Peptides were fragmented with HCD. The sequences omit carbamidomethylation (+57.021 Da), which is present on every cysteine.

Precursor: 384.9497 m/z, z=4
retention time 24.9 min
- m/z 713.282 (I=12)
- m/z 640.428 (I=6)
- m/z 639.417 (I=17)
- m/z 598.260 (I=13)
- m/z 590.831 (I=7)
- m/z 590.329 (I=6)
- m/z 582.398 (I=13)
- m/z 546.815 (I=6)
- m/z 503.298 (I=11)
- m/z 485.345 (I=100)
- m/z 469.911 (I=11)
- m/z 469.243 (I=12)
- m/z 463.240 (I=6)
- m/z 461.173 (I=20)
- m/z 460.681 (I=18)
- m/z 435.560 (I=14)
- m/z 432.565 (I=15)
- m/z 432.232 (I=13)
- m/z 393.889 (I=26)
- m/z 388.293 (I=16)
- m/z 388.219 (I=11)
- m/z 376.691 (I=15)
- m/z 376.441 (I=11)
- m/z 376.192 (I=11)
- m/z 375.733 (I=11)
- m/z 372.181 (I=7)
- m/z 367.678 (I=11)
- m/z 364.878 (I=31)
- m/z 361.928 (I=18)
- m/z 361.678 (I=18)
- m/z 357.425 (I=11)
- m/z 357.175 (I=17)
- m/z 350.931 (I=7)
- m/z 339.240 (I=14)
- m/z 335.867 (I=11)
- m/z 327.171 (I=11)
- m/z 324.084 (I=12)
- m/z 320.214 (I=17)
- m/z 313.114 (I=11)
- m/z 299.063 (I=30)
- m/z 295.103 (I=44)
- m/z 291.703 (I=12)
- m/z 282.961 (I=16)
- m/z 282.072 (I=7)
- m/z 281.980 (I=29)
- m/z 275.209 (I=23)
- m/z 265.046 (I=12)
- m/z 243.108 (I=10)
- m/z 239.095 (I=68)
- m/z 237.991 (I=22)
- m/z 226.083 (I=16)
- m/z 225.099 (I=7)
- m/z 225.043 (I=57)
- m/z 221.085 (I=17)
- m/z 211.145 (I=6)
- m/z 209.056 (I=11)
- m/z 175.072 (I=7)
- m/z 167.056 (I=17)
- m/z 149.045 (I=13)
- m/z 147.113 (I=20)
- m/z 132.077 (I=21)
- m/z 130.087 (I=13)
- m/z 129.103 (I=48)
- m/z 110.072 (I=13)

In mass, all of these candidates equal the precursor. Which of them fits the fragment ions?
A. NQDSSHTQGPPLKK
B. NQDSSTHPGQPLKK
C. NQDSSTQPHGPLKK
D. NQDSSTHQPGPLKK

Answer: A, NQDSSHTQGPPLKK.

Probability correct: 0.99
Interpreted peaks:
ion	m/z
y1 +K	147.113
y2 +K	275.209
y3 +L	388.293
y4 +P	485.345
y5 +P	582.398
y5^2+	291.703
y6 +G	639.417
y6^2+	320.214
y9^2+ +HTQ	503.298
y9^3+	335.867
y10^2+ +S	546.815
y10^3+	364.878
y11^2+ +S	590.329
y11^3+	393.889
y12^3+ +D	432.232
b2 +NQ	243.108
y1-18	129.103
y1-17	130.087
y7-17^2+	375.733
b2-18	225.099
b2-17	226.083
internal PLK	339.240
imm(H)	110.072
y12^3+ 13C	432.565
y11^2+ 13C	590.831